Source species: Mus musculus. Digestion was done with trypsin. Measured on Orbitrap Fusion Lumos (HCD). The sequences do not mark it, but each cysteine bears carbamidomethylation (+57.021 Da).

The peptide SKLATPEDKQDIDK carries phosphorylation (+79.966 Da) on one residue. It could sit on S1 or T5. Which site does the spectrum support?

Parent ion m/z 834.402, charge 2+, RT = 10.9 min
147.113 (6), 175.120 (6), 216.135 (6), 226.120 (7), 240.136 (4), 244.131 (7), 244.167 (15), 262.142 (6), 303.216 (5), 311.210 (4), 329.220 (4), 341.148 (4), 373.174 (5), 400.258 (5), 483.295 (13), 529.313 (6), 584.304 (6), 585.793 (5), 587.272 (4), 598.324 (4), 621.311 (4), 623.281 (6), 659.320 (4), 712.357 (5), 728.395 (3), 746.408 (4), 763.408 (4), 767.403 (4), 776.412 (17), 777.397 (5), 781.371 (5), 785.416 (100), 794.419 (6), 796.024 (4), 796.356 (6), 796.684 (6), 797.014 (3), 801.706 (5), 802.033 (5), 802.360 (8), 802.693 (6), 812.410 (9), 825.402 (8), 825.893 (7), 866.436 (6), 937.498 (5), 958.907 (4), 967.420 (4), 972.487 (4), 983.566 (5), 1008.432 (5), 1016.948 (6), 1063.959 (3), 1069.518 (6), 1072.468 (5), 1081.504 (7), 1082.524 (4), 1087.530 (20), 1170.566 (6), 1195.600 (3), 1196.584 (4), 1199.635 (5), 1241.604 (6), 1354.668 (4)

Take b2 at 216.135, b3 at 329.220 and b4 at 400.258: this evidence fits T5 and not S1. The residue carrying it is T5: SKLAT(+79.97)PEDKQDIDK.

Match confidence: very strong, 99%
Interpreted peaks:
147.113: y1
216.135: b2
244.131: y2-H2O
262.142: y2
311.210: b3-H2O
329.220: b3
373.174: int(EDK)
400.258: b4
483.295: b5-H3PO4
585.793: y10-H3PO4^2+
621.311: y11-H3PO4^2+
712.357: b13-H3PO4^2+
728.395: y6-H2O
746.408: y6
785.416: precursor-H3PO4^2+
825.402: precursor-H2O^2+
825.893: precursor-NH3^2+
1069.518: y9-H2O
1087.530: y9
1170.566: y10-H3PO4
1195.600: b11-H3PO4
1241.604: y11-H3PO4